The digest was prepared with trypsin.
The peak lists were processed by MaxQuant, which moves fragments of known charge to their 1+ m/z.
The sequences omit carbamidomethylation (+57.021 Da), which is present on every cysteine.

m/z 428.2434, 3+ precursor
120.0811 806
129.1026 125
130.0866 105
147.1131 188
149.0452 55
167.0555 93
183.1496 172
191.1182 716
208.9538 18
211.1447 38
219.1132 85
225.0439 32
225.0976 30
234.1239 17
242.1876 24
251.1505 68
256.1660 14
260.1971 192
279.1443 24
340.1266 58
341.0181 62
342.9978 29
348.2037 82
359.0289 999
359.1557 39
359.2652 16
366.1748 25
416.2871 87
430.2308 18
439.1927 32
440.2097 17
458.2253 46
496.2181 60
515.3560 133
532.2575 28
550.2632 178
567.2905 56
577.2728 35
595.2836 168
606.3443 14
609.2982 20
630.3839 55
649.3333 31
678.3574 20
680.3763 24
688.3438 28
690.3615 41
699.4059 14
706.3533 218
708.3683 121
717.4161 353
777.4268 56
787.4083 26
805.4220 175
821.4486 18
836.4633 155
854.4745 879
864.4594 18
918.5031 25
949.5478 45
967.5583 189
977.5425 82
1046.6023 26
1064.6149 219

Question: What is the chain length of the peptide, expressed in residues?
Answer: Peptide length = 12 residues.

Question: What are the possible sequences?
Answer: AFPLHSDVGVLK
Confidence in the match: almost certain, 99%
Other candidates: none

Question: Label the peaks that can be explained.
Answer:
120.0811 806 imm. F
129.1026 125 y1-H2O
130.0866 105 y1-NH3
147.1131 188 y1
149.0452 55 ?
167.0555 93 ?
183.1496 172 int PL-CO
191.1182 716 a2
208.9538 18 ?
211.1447 38 int PL
219.1132 85 b2
225.0439 32 ?
225.0976 30 int HS
234.1239 17 ?
242.1876 24 y2-H2O
251.1505 68 int LH
256.1660 14 int VGV
260.1971 192 y2
279.1443 24 ?
340.1266 58 int HSD
341.0181 62 ?
342.9978 29 ?
348.2037 82 int PLH
359.0289 999 ?
359.1557 39 int SDVG
359.2652 16 y3
366.1748 25 ?
416.2871 87 y4
430.2308 18 ?
439.1927 32 int HSDV
440.2097 17 ?
458.2253 46 ?
496.2181 60 ?
515.3560 133 y5
532.2575 28 ?
550.2632 178 int PLHSD
567.2905 56 ?
577.2728 35 ?
595.2836 168 ?
606.3443 14 y11 2+
609.2982 20 ?
630.3839 55 y6
649.3333 31 int PLHSDV
678.3574 20 ?
680.3763 24 ?
688.3438 28 ?
690.3615 41 ?
699.4059 14 y7-H2O
706.3533 218 ?
708.3683 121 ?
717.4161 353 y7
777.4268 56 ?
787.4083 26 ?
805.4220 175 ?
821.4486 18 ?
836.4633 155 y8-H2O
854.4745 879 y8
864.4594 18 ?
918.5031 25 ?
949.5478 45 y9-H2O
967.5583 189 y9
977.5425 82 ?
1046.6023 26 y10-H2O
1064.6149 219 y10

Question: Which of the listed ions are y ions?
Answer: y1, y2, y3, y4, y5, y6, y7, y8, y9, y10 and y11.

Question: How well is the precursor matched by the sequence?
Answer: The theoretical value, m/z 428.2433, yields a relative error of +0.2 ppm.

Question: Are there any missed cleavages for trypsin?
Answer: No, none.